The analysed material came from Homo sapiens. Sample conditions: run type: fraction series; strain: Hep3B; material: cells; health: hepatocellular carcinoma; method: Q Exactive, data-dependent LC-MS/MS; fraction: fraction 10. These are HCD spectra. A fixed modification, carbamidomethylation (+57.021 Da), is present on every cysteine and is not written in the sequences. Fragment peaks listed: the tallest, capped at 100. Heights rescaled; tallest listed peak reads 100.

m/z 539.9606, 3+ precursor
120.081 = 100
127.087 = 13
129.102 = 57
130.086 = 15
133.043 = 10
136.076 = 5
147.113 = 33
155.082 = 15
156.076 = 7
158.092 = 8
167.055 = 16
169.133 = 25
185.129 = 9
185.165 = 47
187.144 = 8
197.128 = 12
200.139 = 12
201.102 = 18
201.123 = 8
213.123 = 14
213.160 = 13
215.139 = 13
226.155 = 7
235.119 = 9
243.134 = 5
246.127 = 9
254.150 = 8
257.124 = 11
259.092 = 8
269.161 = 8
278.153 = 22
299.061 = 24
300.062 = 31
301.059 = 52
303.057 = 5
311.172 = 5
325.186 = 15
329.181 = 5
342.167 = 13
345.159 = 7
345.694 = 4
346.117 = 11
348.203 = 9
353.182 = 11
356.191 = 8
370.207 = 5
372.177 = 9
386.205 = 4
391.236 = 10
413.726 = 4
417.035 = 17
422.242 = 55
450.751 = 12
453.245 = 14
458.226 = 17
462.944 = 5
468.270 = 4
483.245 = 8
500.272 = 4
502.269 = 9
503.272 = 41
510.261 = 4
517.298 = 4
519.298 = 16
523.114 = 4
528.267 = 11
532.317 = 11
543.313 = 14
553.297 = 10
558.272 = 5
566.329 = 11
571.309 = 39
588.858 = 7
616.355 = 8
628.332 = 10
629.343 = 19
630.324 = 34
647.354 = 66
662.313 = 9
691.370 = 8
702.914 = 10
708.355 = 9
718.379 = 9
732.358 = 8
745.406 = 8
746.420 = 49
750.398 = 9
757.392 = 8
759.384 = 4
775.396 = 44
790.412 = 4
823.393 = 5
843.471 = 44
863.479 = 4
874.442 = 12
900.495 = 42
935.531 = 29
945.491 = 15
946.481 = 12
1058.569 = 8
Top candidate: AKEEIFGPVQQIMK, confident, 99%
Formula: C73H120N18O21S | Monoisotopic mass: 1616.8596 Da | Precursor mass error: +0.2 ppm | Share of listed intensity explained: 57% | From protein: Aldehyde dehydrogenase 1A1 (ALDH1A1, P00352) | Position in protein: 397-410 | Protein's organism: Homo sapiens | Precursor neutral mass: 1616.860 Da | Order not fixed by the main ion series: A1-K2
Fragment matches: 120.08 imm(F) | 127.09 GP-CO internal | 129.10 y1-H2O | 130.09 y1-NH3 | 147.11 y1 | 155.08 GP internal | 169.13 PV-CO internal | 197.13 PV internal | 200.14 b2 | 215.14 EI-CO internal | 243.13 EI internal | 254.15 GPV internal | 257.12 QQ internal | 259.09 EE internal | 278.15 y2 | 311.17 b3-H2O | 325.19 PVQ internal | 329.18 b3 | 356.19 VQQ internal | 370.21 QQI internal | 372.18 EEI internal | 391.24 y3 | 413.73 y7-NH3^2 | 422.24 y7^2 | 450.75 y8^2 | 453.25 PVQQ internal | 458.23 b4 | 500.27 KEEI internal | 502.27 y4-NH3 | 519.30 y4 | 543.31 a5 | 553.30 b5-H2O | 566.33 PVQQI internal | 571.31 b5 | 630.32 y5-NH3 | 647.35 y5 | 718.38 b6 | 746.42 y6 | 757.39 b7-H2O | 775.40 b7 | 843.47 y7 | 900.50 y8